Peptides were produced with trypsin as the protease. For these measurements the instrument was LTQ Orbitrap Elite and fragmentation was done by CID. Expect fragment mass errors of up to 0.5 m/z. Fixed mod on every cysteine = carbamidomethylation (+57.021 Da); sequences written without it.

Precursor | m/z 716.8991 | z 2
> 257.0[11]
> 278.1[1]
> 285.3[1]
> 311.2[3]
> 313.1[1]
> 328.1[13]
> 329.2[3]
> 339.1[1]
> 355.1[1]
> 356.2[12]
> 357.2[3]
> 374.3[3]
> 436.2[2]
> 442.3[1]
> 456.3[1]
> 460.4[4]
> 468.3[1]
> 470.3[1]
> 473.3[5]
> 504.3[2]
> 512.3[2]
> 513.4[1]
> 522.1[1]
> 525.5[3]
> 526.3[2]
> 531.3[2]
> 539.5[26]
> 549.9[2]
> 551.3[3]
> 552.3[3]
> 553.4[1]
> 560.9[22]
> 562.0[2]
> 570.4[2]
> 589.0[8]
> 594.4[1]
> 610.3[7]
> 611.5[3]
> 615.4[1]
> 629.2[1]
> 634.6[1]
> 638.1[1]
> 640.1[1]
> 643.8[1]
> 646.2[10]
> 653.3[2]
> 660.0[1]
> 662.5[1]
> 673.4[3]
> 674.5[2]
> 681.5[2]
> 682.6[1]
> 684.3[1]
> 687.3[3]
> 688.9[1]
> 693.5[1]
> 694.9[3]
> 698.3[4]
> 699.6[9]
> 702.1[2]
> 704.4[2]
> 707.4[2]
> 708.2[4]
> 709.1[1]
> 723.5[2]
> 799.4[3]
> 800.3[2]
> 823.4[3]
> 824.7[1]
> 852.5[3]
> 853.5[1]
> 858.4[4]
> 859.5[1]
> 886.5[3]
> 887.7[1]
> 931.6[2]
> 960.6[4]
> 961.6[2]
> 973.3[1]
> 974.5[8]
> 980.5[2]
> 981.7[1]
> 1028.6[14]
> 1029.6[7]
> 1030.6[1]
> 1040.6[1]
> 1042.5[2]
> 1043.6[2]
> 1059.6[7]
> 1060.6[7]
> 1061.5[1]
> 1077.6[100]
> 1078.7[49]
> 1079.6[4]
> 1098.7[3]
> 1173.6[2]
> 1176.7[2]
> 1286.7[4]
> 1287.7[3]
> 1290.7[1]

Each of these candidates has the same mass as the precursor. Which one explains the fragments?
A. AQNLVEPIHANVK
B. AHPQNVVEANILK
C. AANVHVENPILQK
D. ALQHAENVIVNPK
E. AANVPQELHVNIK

E, peptide AANVPQELHVNIK. Matches (b and y ions) = 5 for A, 8 for B, 13 for C, 6 for D and 21 for E.

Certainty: near certain
Identified fragments:
* 1077.6 = y9+
* 1078.7 = y9+ 13C
* 539.5 = y9++
* 328.1 = a4+
* 356.2 = b4+
* 257.0 = b3+
* 646.2 = y11++
* 589.0 = y10++
* 610.3 = y5+
* 473.3 = y4+
* 1286.7 = b12+
* 960.6 = b9+
* 852.5 = y7+
* 823.4 = b8+
* 1287.7 = b12+ 13C
* 374.3 = y3+
* 611.5 = y5+ 13C
* 681.5 = y12++
* 723.5 = y6+
* 961.6 = b9+ 13C
* 853.5 = y7+ 13C